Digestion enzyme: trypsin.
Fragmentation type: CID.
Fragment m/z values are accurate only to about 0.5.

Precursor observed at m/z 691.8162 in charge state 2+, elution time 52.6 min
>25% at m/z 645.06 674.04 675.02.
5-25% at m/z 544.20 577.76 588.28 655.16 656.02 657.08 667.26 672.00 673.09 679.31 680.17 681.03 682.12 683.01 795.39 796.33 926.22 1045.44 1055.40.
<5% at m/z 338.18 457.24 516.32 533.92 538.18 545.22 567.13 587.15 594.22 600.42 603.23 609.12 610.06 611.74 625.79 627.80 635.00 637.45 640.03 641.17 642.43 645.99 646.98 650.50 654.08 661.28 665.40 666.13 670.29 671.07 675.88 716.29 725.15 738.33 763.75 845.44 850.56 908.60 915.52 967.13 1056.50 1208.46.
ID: DIVEMGAEEAYR
Confidence in the match: 99%
Formula: C58H91N15O22S
Error: -0.4 ppm
Explained intensity: 33%
Precursor neutral mass: 1381.618 Da
Order taken from the database: D1-I2, E9-A10
Assigned peaks: 338.18: y_2, 457.24: b_4, 538.18: y_4, 577.76: y_10^2, 588.28: b_5, 645.06: b_6, 645.99: b_6 13C, 667.26: y_5, 683.01: precursor-H2O^2, 716.29: b_7, 738.33: y_6, 795.39: y_7, 796.33: y_7 13C, 845.44: b_8, 926.22: y_8, 1045.44: b_10, 1055.40: y_9, 1056.50: y_9 13C, 1208.46: b_11